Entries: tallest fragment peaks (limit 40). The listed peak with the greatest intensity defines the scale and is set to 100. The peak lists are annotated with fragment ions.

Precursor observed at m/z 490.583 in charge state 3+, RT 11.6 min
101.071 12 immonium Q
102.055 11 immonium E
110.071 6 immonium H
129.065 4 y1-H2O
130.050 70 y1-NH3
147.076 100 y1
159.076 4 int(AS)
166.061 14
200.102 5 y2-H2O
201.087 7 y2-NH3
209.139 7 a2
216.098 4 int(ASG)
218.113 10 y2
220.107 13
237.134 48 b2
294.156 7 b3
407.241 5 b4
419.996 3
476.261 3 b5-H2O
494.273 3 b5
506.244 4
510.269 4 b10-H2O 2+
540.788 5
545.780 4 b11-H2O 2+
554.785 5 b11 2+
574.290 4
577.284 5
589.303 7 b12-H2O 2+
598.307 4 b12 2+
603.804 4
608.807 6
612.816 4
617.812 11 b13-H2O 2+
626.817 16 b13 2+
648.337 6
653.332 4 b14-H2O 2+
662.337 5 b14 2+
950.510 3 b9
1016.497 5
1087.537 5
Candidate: VHGLSKEQASASGAQ [confident, 99%]
Modified residues: none | Molecular formula: C60H100N20O23 | Share of listed intensity explained: 82% | Cleavages seen: 9 of 14 | Protein match: Semenogelin-2 (SEMG2, Q02383) | Protein positions: 168-182 | Species: Homo sapiens | Precursor neutral mass: 1468.727 Da | Order taken from the database: V1-H2, K6-A9, S10-A11

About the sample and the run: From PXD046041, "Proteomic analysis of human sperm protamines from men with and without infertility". Sample from Homo sapiens. Conditions of this sample: material: sperm; extract: acid-extracted protamines, gel bands of protamine 1 and 2. The enzyme used for digestion was chymotrypsin. Tandem mass spectra were obtained on Orbitrap Fusion Lumos.